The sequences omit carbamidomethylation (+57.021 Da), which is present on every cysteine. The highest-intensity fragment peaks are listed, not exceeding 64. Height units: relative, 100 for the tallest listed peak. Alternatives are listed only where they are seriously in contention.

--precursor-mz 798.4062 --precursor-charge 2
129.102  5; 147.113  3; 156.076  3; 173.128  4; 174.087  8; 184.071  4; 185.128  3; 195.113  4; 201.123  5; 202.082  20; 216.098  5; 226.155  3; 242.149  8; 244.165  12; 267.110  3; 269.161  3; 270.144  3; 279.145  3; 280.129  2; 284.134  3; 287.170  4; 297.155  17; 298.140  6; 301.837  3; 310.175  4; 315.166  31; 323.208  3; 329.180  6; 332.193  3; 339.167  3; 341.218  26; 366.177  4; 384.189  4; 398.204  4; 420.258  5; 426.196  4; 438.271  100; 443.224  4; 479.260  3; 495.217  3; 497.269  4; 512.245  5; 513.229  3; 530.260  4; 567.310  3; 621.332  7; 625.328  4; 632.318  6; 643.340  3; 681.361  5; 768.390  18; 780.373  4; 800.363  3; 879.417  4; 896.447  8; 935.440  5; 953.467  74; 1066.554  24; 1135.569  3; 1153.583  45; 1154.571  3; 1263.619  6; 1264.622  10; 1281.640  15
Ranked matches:
  NSLQSLGQSNEPPPK (99%)
PTMs: none; Theoretical neutral mass: 1594.7951 Da; Observed mass: 1594.798 Da; Order not fixed by the main ion series: N1-S2
Annotation: 129.102 -> y1-18; 147.113 -> y1; 173.128 -> internal SL-28; 174.087 -> a2; 184.071 -> b2-18; 195.113 -> internal PP; 201.123 -> internal SL; 202.082 -> b2; 216.098 -> internal QS; 226.155 -> y2-18; 242.149 -> internal LQ; 244.165 -> y2; 287.170 -> a3; 297.155 -> b3-18; 298.140 -> b3-17; 315.166 -> b3; 323.208 -> y3-18; 329.180 -> internal SLQ; 341.218 -> y3; 420.258 -> y4-18; 426.196 -> b4-17; 438.271 -> y4; 443.224 -> b4; 512.245 -> b5-18; 513.229 -> b5-17; 530.260 -> b5; 567.310 -> y5; 625.328 -> b6-18; 632.318 -> y12-18^2; 643.340 -> b6; 681.361 -> y6; 768.390 -> y7; 879.417 -> y8-17; 896.447 -> y8; 953.467 -> y9; 1066.554 -> y10; 1135.569 -> y11-18; 1153.583 -> y11; 1264.622 -> y12-17; 1281.640 -> y12

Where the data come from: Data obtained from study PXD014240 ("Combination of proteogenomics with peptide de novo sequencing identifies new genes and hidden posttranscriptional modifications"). Sample source (organism): Sordaria macrospora. Recorded for this sample: strain: R19027 (wild type); genotype: wild type; genome: PRJNA391581; material: mycelium; time: 7 days; medium: BMM liquid medium; method: trypsin digestion, pH 8. Proteins were proteolysed with trypsin.